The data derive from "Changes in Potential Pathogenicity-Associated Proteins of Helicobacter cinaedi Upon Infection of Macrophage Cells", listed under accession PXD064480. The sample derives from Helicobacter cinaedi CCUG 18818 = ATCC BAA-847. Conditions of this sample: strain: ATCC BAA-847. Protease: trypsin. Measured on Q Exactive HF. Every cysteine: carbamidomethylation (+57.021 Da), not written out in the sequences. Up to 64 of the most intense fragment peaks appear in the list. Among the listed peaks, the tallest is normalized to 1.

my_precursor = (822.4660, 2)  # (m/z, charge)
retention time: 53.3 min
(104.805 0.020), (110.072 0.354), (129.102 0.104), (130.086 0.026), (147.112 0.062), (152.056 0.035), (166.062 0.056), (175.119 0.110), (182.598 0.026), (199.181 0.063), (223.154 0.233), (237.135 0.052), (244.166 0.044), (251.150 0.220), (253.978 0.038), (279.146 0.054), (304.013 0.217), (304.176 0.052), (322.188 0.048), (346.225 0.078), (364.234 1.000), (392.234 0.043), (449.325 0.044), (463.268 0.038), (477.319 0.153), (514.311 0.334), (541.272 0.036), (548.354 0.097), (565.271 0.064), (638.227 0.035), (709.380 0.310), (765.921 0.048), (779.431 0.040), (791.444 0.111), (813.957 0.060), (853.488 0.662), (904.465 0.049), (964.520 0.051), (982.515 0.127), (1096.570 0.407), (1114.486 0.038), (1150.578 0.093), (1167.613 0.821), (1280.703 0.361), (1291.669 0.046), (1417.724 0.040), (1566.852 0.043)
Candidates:
1) LIHIANEPLEPNKR (confidence 0.99)
PTMs: none | Monoisotopic mass: 1642.9155 Da | Mass error: +1.2 ppm | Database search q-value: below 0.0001 | Source protein: Ferrous iron transport protein B (feoB, A0AAI8MN97) | Protein's organism: Helicobacter cinaedi
Fragment assignments: {"110.072": "Imm-H", "175.119": "y1+", "199.181": "a2+", "223.154": "internal IH-CO", "251.150": "internal IH", "322.188": "internal HIA", "346.225": "b3-H2O+", "364.234": "b3+", "449.325": "a4+", "477.319": "b4+", "514.311": "y4+", "548.354": "b5+", "709.380": "y12++", "765.921": "y13++", "791.444": "b7+", "813.957": "prec-NH3++", "853.488": "y7+", "964.520": "y8-H2O+", "1096.570": "y9+", "1150.578": "y10-NH3+", "1167.613": "y10+", "1280.703": "y11+"}